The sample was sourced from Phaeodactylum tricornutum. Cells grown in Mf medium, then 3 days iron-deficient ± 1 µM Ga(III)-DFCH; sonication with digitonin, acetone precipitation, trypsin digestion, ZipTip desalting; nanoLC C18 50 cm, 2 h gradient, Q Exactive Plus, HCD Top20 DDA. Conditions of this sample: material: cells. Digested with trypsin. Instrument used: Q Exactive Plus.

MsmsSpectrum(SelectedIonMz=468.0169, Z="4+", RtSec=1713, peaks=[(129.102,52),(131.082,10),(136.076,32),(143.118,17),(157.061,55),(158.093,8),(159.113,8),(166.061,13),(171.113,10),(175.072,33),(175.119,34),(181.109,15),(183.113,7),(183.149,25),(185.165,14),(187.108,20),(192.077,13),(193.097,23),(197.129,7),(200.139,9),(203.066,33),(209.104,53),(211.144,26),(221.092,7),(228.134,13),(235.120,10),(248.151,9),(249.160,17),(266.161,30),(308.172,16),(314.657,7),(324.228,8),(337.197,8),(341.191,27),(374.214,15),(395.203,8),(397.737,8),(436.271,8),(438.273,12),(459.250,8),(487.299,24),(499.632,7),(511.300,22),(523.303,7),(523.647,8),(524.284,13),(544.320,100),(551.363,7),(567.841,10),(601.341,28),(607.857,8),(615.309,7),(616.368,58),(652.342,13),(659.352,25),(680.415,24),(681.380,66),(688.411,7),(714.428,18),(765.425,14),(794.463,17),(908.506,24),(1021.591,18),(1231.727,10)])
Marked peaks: [(175.119, "y1 +R"), (374.214, "y3 +QA"), (487.299, "y4 +L"), (544.320, "y5 +G"), (681.380, "y6 +H"), (341.191, "y6++"), (794.463, "y7 +L"), (397.737, "y7++"), (908.506, "y8 +N"), (1021.591, "y9 +L"), (511.300, "y9++"), (567.841, "y10++ +L"), (1231.727, "y11 +P"), (616.368, "y11++"), (680.415, "y12++ +K"), (499.632, "y13+++ +H"), (203.066, "b2 +SD"), (158.093, "y1-NH3"), (607.857, "y11-NH3++"), (175.072, "a2"), (143.118, "int(VA-CO)"), (171.113, "int(VA)"), (181.109, "int(AH-CO)"), (183.149, "int(PL-CO)"), (200.139, "int(LN-CO)"), (209.104, "int(AH)"), (211.144, "int(PL)"), (228.134, "int(LN)"), (266.161, "int(HK)"), (308.172, "int(VAH)"), (324.228, "int(PLL)"), (337.197, "int(AHK)"), (438.273, "int(PLLN)"), (688.411, "int(PLLNLH)")]
Match: SDVAHKPLLNLHGLQAR (confidence 0.99)
Mods: none
Monoisotopic mass: 1868.0381 Da
Precursor mass error: +0.2 ppm
Explained intensity: 63%
Bond coverage: 13 of 16
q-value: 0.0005
Species: Phaeodactylum tricornutum
Specificity: one end was not made by the enzyme